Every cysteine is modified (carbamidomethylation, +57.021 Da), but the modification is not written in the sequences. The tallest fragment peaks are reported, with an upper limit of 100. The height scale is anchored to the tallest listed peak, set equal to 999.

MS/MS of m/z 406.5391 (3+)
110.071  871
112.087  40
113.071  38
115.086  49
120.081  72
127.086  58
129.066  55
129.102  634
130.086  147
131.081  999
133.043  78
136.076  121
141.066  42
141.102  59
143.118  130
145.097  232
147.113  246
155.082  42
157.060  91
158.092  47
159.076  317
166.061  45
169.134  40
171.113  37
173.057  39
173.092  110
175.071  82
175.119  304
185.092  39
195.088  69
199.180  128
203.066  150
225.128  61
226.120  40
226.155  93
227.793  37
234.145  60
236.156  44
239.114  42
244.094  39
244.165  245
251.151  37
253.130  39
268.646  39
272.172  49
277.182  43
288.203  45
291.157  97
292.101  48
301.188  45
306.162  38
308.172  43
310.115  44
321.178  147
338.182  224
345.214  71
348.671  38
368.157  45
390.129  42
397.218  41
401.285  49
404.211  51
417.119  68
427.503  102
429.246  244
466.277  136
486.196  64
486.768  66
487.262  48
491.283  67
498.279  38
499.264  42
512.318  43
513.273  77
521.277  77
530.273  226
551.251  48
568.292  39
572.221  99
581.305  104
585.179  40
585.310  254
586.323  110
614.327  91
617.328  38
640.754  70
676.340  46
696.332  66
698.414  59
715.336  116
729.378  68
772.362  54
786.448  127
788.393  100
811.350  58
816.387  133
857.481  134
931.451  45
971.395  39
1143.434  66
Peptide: SASDAGIRDTPK
Match confidence: 0.90
Chemical formula: C49H84N16O20
Calculated mass: 1216.6048 Da
Precursor mass error: -7.6 ppm
Intensity explained: 35%
Bonds covered: 6 of 11
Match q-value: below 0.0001
Protein: SH3 and PX domain-containing protein 2A (Sh3pxd2a, O89032)
Position in protein: 719-730
Organism: Mus musculus
Observed mass: 1216.595 Da
Assignments: immonium R-NH3 (112.087) | y1-H2O (129.102) | y1-NH3 (130.086) | a2 (131.081) | b2-H2O (141.066) | y1 (147.113) | b2 (159.076) | y2-H2O (226.155) | internal DAG (244.094) | y2 (244.165) | y3 (345.214) | y8^2 (429.246) | y10-H2O^2 (521.277) | y10^2 (530.273) | y7 (786.448) | y8 (857.481)
Probable second peptide in the scan: TAGIHGDCDDDKYR, 4+, precursor 406.43. Ions: b2 (173.092) | y1 (175.119) | y2 (338.182) | y3 (466.277) | y4 (581.305) | y5 (696.332) | y9 (1143.434)

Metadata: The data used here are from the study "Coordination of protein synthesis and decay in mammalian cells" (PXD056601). The sample was taken from Mus musculus. Protease for the digest: trypsin. How were the spectra acquired? On Orbitrap Exploris 480, using HCD.